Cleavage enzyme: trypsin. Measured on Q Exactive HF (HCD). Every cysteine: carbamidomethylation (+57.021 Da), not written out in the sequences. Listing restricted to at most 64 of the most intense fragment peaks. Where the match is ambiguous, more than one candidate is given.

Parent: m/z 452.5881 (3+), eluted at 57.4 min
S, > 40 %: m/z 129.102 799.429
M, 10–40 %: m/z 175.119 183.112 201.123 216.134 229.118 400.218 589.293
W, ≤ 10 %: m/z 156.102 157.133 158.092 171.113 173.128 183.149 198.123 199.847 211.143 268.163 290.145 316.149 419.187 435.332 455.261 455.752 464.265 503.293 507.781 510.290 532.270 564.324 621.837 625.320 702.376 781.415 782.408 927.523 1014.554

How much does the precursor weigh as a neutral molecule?
Neutral mass = 3 × (m/z − 1.00728) = 1354.742 Da.

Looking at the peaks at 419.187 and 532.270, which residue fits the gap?
A gap of 113.083 fits leucine or isoleucine (L/I), residue mass 113.084.

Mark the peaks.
[(175.119, "y1"), (290.145, "y2"), (419.187, "y3"), (532.270, "y4"), (589.293, "y5"), (702.376, "y6"), (799.429, "y7"), (400.218, "y7^2"), (927.523, "y8"), (464.265, "y8^2"), (1014.554, "y9"), (507.781, "y9^2"), (564.324, "y10^2"), (621.837, "y11^2"), (229.118, "b2"), (158.092, "y1-NH3"), (781.415, "y7-H2O"), (782.408, "y7-NH3"), (455.261, "y8-H2O^2"), (455.752, "y8-NH3^2"), (201.123, "a2"), (171.113, "internal-LG"), (183.149, "internal-PL-CO"), (198.123, "internal-SK-H2O"), (211.143, "internal-PL"), (216.134, "internal-SK"), (268.163, "internal-PLG"), (316.149, "internal-DIS"), (510.290, "internal-PLGLE"), (625.320, "internal-PLGLED")]

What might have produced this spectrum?
LDISKPLGLEDR
How sure: almost certain
Alternative assignments: none

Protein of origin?
Putative lipoprotein (PBR_1095, D8E006), residues 221 to 232.

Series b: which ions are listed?
b2.

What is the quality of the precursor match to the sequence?
The theoretical value, m/z 452.5892, yields a relative error of -2.3 ppm.

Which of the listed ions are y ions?
y1, y2, y3, y4, y5, y6, y7, y8, y9, y10 and y11.